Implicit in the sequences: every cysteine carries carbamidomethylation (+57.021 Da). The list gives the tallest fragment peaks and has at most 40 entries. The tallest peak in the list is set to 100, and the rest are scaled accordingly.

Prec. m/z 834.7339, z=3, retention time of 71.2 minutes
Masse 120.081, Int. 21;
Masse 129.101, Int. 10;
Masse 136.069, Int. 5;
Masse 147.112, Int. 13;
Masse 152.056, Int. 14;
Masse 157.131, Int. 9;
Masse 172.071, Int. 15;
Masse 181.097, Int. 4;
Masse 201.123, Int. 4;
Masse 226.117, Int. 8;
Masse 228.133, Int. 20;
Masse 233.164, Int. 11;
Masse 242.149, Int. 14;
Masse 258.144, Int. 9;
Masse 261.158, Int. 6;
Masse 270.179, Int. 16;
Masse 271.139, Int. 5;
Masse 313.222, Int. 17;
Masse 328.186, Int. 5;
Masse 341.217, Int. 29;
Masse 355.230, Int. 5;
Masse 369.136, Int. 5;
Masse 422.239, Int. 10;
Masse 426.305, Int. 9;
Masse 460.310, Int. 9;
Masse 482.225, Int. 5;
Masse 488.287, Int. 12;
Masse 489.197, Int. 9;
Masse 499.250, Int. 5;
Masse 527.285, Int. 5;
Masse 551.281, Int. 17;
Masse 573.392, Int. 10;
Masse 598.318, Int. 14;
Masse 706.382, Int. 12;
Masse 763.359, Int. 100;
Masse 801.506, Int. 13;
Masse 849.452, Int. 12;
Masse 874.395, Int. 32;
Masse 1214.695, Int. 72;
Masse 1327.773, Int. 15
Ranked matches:
#1 GNVDLVFLFDGSM[+15.9949]SLQPDEFQK: good, 90%
PTMs: oxidation on M13
Formula: C112H168N26O37S
Monoisotopic mass: 2501.1784 Da
Matched intensity: 52%
Protein match: Integrin alpha-L (ITGAL, P20701)
Location: 153-174
Observed mass: 2501.180 Da
Order taken from the database: G1-N2, D4-L5, F7-Q16, P17-D18, F20-Q21
Peak identities:
Masse 120.081, Int. 21 "F immonium";
Masse 129.101, Int. 10 "y1-H2O";
Masse 136.069, Int. 5 "none";
Masse 147.112, Int. 13 "y1";
Masse 152.056, Int. 14 "none";
Masse 157.131, Int. 9 "none";
Masse 172.071, Int. 15 "b2";
Masse 181.097, Int. 4 "none";
Masse 201.123, Int. 4 "internal SL";
Masse 226.117, Int. 8 "internal QP";
Masse 228.133, Int. 20 "none";
Masse 233.164, Int. 11 "internal FL-CO";
Masse 242.149, Int. 14 "internal LQ";
Masse 258.144, Int. 9 "y2-NH3";
Masse 261.158, Int. 6 "internal FL";
Masse 270.179, Int. 16 "none";
Masse 271.139, Int. 5 "b3";
Masse 313.222, Int. 17 "none";
Masse 328.186, Int. 5 "internal VDL";
Masse 341.217, Int. 29 "none";
Masse 355.230, Int. 5 "none";
Masse 369.136, Int. 5 "b4-NH3";
Masse 422.239, Int. 10 "y3";
Masse 426.305, Int. 9 "none";
Masse 460.310, Int. 9 "none";
Masse 482.225, Int. 5 "b5-NH3";
Masse 488.287, Int. 12 "none";
Masse 489.197, Int. 9 "internal PDEF";
Masse 499.250, Int. 5 "b5";
Masse 527.285, Int. 5 "none";
Masse 551.281, Int. 17 "y4";
Masse 573.392, Int. 10 "none";
Masse 598.318, Int. 14 "b6";
Masse 706.382, Int. 12 "none";
Masse 763.359, Int. 100 "y6";
Masse 801.506, Int. 13 "none";
Masse 849.452, Int. 12 "none";
Masse 874.395, Int. 32 "y7-NH3";
Masse 1214.695, Int. 72 "none";
Masse 1327.773, Int. 15 "none"

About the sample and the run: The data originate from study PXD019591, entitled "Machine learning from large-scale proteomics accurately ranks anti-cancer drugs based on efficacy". This sample is of Homo sapiens origin. Conditions of this sample: material: cancer cell line. Protein cleavage by trypsin. Spectra from Q Exactive Plus.